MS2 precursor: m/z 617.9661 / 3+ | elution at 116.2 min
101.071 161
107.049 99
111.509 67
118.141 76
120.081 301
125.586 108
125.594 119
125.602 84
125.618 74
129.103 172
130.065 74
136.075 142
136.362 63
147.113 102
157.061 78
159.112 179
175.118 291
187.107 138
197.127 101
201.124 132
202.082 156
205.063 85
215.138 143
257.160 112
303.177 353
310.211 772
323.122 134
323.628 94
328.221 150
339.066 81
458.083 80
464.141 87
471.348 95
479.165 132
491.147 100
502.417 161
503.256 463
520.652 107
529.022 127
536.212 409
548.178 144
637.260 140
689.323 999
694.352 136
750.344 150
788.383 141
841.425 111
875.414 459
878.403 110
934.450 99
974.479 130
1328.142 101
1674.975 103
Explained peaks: 101.07 [imm(Q)]; 120.08 [b2-H2O²⁺]; 159.11 [int VS-CO]; 175.12 [y1]; 187.11 [int VS]; 197.13 [int TL-H2O]; 215.14 [int TL]; 257.16 [b2]; 303.18 [y2]; 503.26 [y4]; 536.21 [b4]; 637.26 [b5]; 689.32 [y6]; 750.34 [b6]; 788.38 [y7]; 875.41 [y8]; 878.40 [b7]; 974.48 [y9]
Sequence: KQC(+47.98)QTLQVSVADAEQR
Estimated confidence: fairly confident
Alternatives: n/a
Mods: trioxidation on C3; Chemical formula: C73H126N24O30S; Monoisotopic mass: 1850.8792 Da; Mass error: -1.5 ppm; Share of listed intensity explained: 52%; Cleavages seen: 11 of 15; Protein: Keratin, type II cytoskeletal 4 (KRT4, P19013); Taxon: Homo sapiens

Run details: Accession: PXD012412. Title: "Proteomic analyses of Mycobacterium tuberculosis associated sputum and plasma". Species listed for the study: Mycobacterium tuberculosis and Homo sapiens. Conditions of this sample: extract: FASP tryptic digest. Digestion was done with trypsin. Fragmentation was carried out by HCD, with Q Exactive as the instrument.